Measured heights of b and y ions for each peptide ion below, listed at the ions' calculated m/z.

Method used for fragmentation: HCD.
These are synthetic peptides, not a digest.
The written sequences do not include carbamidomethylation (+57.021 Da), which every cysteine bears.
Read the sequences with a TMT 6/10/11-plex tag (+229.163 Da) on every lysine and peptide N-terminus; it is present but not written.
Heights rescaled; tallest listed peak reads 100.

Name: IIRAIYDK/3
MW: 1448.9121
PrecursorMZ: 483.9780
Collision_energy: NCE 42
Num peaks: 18
306.723 29 b3++
342.242 7 b4++
343.254 50 b1
376.276 100 y1
398.784 7 b5++
456.338 24 b2
480.316 7 b6++
491.303 50 y2
497.798 5 y6++
537.829 39 b7++
554.340 7 y7++
612.439 3 b3
654.366 53 y3
683.477 3 b4
767.450 9 y4
796.561 2 b5
838.487 12 y5
1074.651 3 b7

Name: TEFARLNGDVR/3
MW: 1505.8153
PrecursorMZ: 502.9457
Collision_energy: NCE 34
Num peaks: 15
175.119 13 y1
274.187 92 y2
331.218 2 b1
417.737 4 b5++
446.236 1 y4
460.260 5 b2
524.288 2 y9++
531.301 1 b7++
559.811 2 b8++
560.279 3 y5
607.329 5 b3
617.325 100 b9++
666.859 2 b10++
673.363 2 y6
678.366 2 b4

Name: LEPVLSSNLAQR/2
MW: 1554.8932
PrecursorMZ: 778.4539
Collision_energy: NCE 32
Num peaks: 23
175.119 22 y1
303.178 2 y2
343.254 42 b1
374.215 3 y3
472.297 100 b2
487.299 2 y4
542.809 1 y10++
569.350 4 b3
601.342 2 y5
668.418 14 b4
688.374 5 y6
775.406 13 y7
781.502 14 b5
868.534 6 b6
888.490 10 y8
955.566 3 b7
987.558 4 y9
1069.609 11 b8
1084.611 95 y10
1182.693 7 b9
1213.654 31 y11
1253.730 8 b10
1381.789 7 b11

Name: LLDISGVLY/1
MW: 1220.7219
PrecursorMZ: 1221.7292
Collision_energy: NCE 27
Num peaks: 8
343.254 9 b1
456.338 12 b2
571.365 55 b3
684.449 38 b4
771.481 27 b5
828.503 30 b6
927.571 100 b7
1040.655 74 b8

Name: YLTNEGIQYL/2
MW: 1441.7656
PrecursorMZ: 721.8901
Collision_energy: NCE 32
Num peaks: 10
132.102 10 y1
295.165 29 y2
393.234 6 b1
423.224 5 y3
506.318 11 b2
607.365 11 b3
850.451 20 b5
907.472 100 b6
1020.556 45 b7
1148.615 30 b8

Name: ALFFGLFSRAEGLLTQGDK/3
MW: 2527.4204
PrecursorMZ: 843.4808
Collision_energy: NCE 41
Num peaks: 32
301.207 100 b1
376.276 79 y1
389.219 1 y5++
414.291 61 b2
491.303 8 y2
548.324 28 y3
561.360 44 b3
634.871 4 b9++
676.383 13 y4
708.428 20 b4
734.911 4 b11++
752.420 1 y12++
763.422 5 b12++
765.450 47 b5
777.430 20 y5
819.964 4 b13++
876.506 2 b14++
878.534 32 b6
890.514 9 y6
911.007 2 y15++
927.030 1 b15++
984.541 2 y16++
1003.599 2 y7
1025.602 9 b7
1058.075 3 y17++
1060.620 6 y8
1077.083 2 b18++
1112.634 4 b8
1114.617 3 y18++
1189.663 2 y9
1260.700 3 y10
1468.815 1 b11

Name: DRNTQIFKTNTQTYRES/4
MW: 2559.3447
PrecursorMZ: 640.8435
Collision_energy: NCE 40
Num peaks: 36
106.050 6 y1
251.153 28 b2++
308.174 14 b3++
345.197 23 b1
358.698 9 b4++
391.194 9 y3
422.727 36 b5++
479.269 18 b6++
487.957 16 b8+++
501.298 3 b2
521.640 10 b9+++
552.804 14 b7++
554.257 15 y4
559.654 26 b10+++
593.337 12 b11+++
615.341 11 b3
636.023 36 b12+++
655.305 24 y5
669.706 23 b13+++
716.389 5 b4
724.060 13 b14+++
728.883 14 y10++
731.433 4 b8++
739.392 6 y16+++
783.363 20 y6
802.418 100 y11++
838.978 3 b10++
844.447 8 b5
858.960 16 y12++
884.411 16 y7
922.989 5 y13++
957.531 5 b6
973.513 4 y14++
998.454 11 y8
1099.501 14 y9
1104.600 3 b7

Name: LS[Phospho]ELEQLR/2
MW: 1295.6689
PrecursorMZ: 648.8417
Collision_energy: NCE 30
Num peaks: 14
175.119 100 y1
288.203 25 y2
343.254 77 b1
416.262 70 y3
510.253 30 b2
545.304 35 y4
639.295 31 b3
658.388 67 y5
752.379 31 b4
787.431 89 y6
881.422 36 b5
954.429 14 y7
1009.480 35 b6
1122.565 19 b7

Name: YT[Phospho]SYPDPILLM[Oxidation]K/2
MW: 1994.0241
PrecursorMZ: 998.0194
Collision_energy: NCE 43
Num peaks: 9
376.276 98 y1
393.234 100 b1
523.311 10 y2
574.248 7 b2
636.395 9 y3
749.479 6 y4
824.343 8 b4
959.616 7 y6
1036.423 11 b6

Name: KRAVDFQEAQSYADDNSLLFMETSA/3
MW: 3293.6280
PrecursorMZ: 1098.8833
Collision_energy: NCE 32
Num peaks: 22
177.087 30 y2
278.135 20 y3
407.177 10 y4
514.834 36 b5++
538.218 10 y5
652.398 7 b7++
685.286 7 y6
716.919 33 b8++
752.438 23 b9++
816.467 59 b10++
859.983 36 b11++
913.635 7 b4
941.515 48 b12++
977.033 43 b13++
1028.662 30 b5
1034.547 56 b14++
1092.060 56 b15++
1149.082 25 b16++
1192.598 62 b17++
1249.140 100 b18++
1305.682 84 b19++
1379.216 36 b20++

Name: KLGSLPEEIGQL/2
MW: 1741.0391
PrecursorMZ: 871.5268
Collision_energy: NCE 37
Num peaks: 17
132.102 3 y1
260.160 4 y2
317.182 4 y3
527.855 6 b6++
587.428 28 b1
592.376 73 b7++
656.897 100 b8++
700.512 10 b2
713.440 9 b9++
741.950 10 b10++
757.534 10 b3
785.404 2 y7
805.980 2 b11++
844.566 34 b4
957.650 30 b5
1183.745 6 b7
1312.788 10 b8

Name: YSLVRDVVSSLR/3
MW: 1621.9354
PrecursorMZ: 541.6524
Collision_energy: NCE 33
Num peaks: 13
175.119 80 y1
424.763 40 b5++
462.267 40 y4
482.277 60 b6++
561.336 40 y5
581.345 20 b8++
593.350 40 b3
615.862 40 y11++
624.861 20 b9++
660.404 40 y6
668.377 100 b10++
724.919 80 b11++
775.431 40 y7

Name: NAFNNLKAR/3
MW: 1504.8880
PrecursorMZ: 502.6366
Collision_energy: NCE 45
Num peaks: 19
175.119 100 y1
246.156 9 y2
302.211 3 y3++
344.213 44 b1
358.753 3 y4++
415.250 61 b2
415.774 2 y5++
472.796 2 y6++
562.319 29 b3
581.848 4 y8++
603.414 3 y3
630.877 4 b7++
676.362 27 b4
716.498 3 y4
790.405 22 b5
903.489 8 b6
944.584 6 y6
1091.652 4 y7
1162.689 2 y8